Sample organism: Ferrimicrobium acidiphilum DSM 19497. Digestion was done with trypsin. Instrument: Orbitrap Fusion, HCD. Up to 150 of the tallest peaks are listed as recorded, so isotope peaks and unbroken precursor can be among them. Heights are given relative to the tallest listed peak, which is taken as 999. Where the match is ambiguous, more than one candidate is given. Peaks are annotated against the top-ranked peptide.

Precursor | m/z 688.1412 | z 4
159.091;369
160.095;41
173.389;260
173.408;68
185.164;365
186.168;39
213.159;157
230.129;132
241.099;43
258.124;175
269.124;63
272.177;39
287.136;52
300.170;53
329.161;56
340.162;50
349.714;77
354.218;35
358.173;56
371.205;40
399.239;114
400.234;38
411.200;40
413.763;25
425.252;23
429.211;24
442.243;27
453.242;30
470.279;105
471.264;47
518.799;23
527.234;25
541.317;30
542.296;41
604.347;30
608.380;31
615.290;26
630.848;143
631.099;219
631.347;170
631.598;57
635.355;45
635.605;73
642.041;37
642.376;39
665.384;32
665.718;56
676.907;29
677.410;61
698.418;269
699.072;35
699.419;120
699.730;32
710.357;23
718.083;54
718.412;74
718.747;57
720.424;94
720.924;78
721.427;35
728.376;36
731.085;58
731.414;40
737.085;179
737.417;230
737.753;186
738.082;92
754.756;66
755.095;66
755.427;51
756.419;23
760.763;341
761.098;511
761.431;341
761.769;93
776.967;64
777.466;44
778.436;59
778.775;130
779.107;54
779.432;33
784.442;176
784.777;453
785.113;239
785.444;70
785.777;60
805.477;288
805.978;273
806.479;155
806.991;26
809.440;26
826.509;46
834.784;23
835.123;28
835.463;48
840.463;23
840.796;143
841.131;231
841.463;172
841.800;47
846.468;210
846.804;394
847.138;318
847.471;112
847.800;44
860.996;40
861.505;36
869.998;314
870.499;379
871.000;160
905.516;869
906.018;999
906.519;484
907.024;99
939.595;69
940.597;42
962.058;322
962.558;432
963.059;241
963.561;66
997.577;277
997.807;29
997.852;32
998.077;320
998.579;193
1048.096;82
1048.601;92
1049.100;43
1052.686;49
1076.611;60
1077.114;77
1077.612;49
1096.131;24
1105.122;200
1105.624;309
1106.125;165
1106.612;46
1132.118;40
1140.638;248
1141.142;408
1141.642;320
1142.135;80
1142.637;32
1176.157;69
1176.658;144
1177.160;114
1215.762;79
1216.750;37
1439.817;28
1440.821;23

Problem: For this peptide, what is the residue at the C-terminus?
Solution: Residue: arginine (R).

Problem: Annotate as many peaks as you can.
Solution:
698.42,y6
349.71,y6²⁺
826.51,y7 +K
413.76,y7²⁺
939.60,y8 +L
1052.69,y9 +I
1215.76,y10 +Y
608.38,y10²⁺
676.91,y11²⁺ +H
1439.82,y12 +S
720.42,y12²⁺
776.97,y13²⁺ +I
805.48,y14²⁺ +G
870.00,y15²⁺ +E
905.52,y16²⁺ +A
962.06,y17²⁺ +I
997.58,y18²⁺ +A
665.38,y18³⁺
1048.10,y19²⁺ +T
699.07,y19³⁺
1076.61,y20²⁺ +G
718.08,y20³⁺
1105.12,y21²⁺ +G
737.09,y21³⁺
1140.64,y22²⁺ +A
760.76,y22³⁺
1176.16,y23²⁺ +A
784.44,y23³⁺
846.47,y24³⁺ +W
213.16,b2 +VL
399.24,b3 +W
470.28,b4 +A
541.32,b5 +A
756.42,b8 +GGT
754.76,b22³⁺
287.14,y2-NH3
358.17,y3-NH3
471.26,y4-NH3
861.00,y15-H2O²⁺
1096.13,y21-H2O²⁺
1132.12,y22-NH3²⁺
809.44,b9-H2O
185.16,a2
230.13,internal-WA-CO
258.12,internal-WA
272.18,internal-LW-CO
300.17,internal-LW
329.16,internal-WAA
371.21,internal-LWA
442.24,internal-LWAA
159.09,imm(W)
160.10,imm(W) M+1
186.17,a2 M+1
665.72,y18³⁺ M+1
699.42,y6 M+1
718.41,y20³⁺ M+1
718.75,y20³⁺ M+2
720.92,y12²⁺ M+1
721.43,y12²⁺ M+2
737.42,y21³⁺ M+1
737.75,y21³⁺ M+2
738.08,y21³⁺ M+3
755.10,b22³⁺ M+1
755.43,b22³⁺ M+2
761.10,y22³⁺ M+1
761.43,y22³⁺ M+2
761.77,y22³⁺ M+3
777.47,y13²⁺ M+1
784.78,y23³⁺ M+1
785.11,y23³⁺ M+2
785.44,y23³⁺ M+3
805.98,y14²⁺ M+1
806.48,y14²⁺ M+2
846.80,y24³⁺ M+1
847.14,y24³⁺ M+2
847.47,y24³⁺ M+3
861.51,y15-H2O²⁺ M+1
870.50,y15²⁺ M+1
871.00,y15²⁺ M+2
906.02,y16²⁺ M+1
906.52,y16²⁺ M+2
907.02,y16²⁺ M+3
940.60,y8 M+1
962.56,y17²⁺ M+1
963.06,y17²⁺ M+2
963.56,y17²⁺ M+3
998.08,y18²⁺ M+1
998.58,y18²⁺ M+2
1048.60,y19²⁺ M+1
1049.10,y19²⁺ M+2
1077.11,y20²⁺ M+1
1077.61,y20²⁺ M+2
1105.62,y21²⁺ M+1
1106.13,y21²⁺ M+2
1141.14,y22²⁺ M+1
1141.64,y22²⁺ M+2
1142.14,y22²⁺ M+3
1176.66,y23²⁺ M+1
1177.16,y23²⁺ M+2
1440.82,y12 M+1

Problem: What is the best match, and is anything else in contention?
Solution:
* VLWAAGGTAIAEGISHYILKPLIAER	0.99

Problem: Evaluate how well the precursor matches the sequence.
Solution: +1.1 ppm, based on a calculated m/z of 688.1404.

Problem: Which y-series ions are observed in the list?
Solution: y6, y7, y8, y9, y10, y11, y12, y13, y14, y15, y16, y17, y18, y19, y20, y21, y22, y23 and y24.

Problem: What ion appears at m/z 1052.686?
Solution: The identity of the m/z 1052.686 peak is y9: the last 9 residues (ILKPLIAER), charge 1+.